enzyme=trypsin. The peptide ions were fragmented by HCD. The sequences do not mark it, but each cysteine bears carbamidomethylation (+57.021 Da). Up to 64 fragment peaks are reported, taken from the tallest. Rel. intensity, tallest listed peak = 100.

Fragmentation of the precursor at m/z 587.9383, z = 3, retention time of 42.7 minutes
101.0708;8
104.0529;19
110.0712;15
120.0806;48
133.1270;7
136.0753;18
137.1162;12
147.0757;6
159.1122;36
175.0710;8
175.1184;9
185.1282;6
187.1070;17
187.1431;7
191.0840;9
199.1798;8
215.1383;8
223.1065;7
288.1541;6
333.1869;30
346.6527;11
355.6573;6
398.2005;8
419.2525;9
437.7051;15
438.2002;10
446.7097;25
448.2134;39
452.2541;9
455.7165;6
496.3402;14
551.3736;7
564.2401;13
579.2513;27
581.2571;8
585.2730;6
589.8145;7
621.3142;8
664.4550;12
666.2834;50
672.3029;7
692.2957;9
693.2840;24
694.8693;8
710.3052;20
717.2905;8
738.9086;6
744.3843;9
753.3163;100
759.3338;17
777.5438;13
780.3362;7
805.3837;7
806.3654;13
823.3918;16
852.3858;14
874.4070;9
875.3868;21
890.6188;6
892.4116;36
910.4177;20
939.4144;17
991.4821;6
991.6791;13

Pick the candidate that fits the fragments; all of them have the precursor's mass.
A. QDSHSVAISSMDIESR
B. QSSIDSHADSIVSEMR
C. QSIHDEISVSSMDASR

QSIHDEISVSSMDASR, labeled C. Matched ions (b and y): 1 for A, 2 for B and 13 for C.

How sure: almost certain
Annotation: {"101.07": "a1", "104.05": "immonium M", "110.07": "immonium H", "147.08": "int SS-CO", "159.11": "int SV-CO", "175.07": "int SS", "175.12": "y1", "187.11": "int SV", "333.19": "y3", "346.65": "b6-H2O 2+", "355.66": "b6 2+", "446.71": "b8-H2O 2+", "448.21": "y4", "455.72": "b8 2+", "564.24": "b5-NH3", "579.25": "y5", "666.28": "y6", "692.30": "b6-H2O", "693.28": "b6-NH3", "710.31": "b6", "753.32": "y7", "805.38": "b7-H2O", "806.37": "b7-NH3", "823.39": "b7", "852.39": "y8", "892.41": "b8-H2O", "910.42": "b8", "939.41": "y9", "991.48": "b9-H2O"}